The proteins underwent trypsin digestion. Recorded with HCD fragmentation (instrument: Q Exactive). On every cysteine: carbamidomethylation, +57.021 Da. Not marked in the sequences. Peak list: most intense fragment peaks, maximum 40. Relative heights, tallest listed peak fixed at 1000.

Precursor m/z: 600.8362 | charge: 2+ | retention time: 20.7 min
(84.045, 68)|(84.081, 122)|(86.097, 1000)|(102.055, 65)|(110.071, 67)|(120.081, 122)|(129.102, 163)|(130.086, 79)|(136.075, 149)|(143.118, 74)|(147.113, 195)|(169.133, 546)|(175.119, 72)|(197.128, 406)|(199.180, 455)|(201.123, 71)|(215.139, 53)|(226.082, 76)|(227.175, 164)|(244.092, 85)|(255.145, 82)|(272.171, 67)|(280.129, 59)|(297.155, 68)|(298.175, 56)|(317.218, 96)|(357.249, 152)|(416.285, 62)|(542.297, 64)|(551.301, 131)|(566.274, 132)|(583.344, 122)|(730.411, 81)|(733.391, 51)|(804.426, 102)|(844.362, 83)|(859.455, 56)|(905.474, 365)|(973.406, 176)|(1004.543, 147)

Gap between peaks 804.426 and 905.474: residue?
The spacing comes out at 101.048. That corresponds to threonine (T), residue mass 101.048.

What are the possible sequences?
1. VPVTADMAVGLK (99%)

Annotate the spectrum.
147.113 = y1 | 317.218 = y3 | 416.285 = y4 | 733.391 = y7 | 804.426 = y8 | 905.474 = y9 | 1004.543 = y10 | 551.301 = y11^2+ | 197.128 = b2 | 129.102 = y1-H2O | 130.086 = y1-NH3 | 542.297 = y11-H2O^2+ | 169.133 = a2 | 201.123 = int VT | 298.175 = int PVT | 84.081 = K-NH3 immonium | 86.097 = L/I immonium
Probably mixed in: ENVEFPEPIK (2+, m/z 601.31): 244.092 = b2 | 357.249 = y3 | 583.344 = y5 | 730.411 = y6 | 859.455 = y7